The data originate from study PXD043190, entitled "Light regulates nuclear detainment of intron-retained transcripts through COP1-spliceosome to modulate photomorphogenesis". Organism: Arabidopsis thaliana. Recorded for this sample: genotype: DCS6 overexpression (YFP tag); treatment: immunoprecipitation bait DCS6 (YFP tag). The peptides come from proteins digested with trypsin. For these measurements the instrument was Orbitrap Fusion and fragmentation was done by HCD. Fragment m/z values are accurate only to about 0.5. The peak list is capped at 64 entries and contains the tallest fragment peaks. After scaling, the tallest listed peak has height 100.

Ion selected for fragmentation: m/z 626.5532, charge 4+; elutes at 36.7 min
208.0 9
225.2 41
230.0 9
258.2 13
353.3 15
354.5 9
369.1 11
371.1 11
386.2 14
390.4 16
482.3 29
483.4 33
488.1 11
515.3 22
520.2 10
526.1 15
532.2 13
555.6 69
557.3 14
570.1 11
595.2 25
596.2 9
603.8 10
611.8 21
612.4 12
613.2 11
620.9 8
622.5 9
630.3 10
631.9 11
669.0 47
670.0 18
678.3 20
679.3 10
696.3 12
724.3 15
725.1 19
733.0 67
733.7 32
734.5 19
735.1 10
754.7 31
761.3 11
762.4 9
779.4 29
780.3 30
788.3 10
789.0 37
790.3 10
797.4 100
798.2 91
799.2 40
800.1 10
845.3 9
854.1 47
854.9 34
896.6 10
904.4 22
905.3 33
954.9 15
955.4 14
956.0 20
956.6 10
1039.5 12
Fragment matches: 386.2 is y3 +PNR, 515.3 is y4 +E, 258.2 is y4++, 630.3 is y5 +D, 611.8 is y10++, 669.0 is y11++ +N, 733.0 is y12++ +Q, 854.1 is y14++ +IE, 904.4 is y15++ +T, 954.9 is y16++ +T, 225.2 is b2 +SH, 353.3 is b3 +Q, 482.3 is b4 +E, 595.2 is b5 +L, 696.3 is b6 +T, 1039.5 is b9 +TIE, 779.4 is b7-H2O, 797.4 is b7 or y13++, 596.2 is b5 isotope
Peptide matches:
#1 SHQELTTIEQNIHGREDEPNR - very high
Modifications: none; Observed mass: 2502.184 Da; Cleavage: one end was not made by the enzyme; Residues the ladder does not order: S1-H2, I8-E9, I12-E16, P19-R21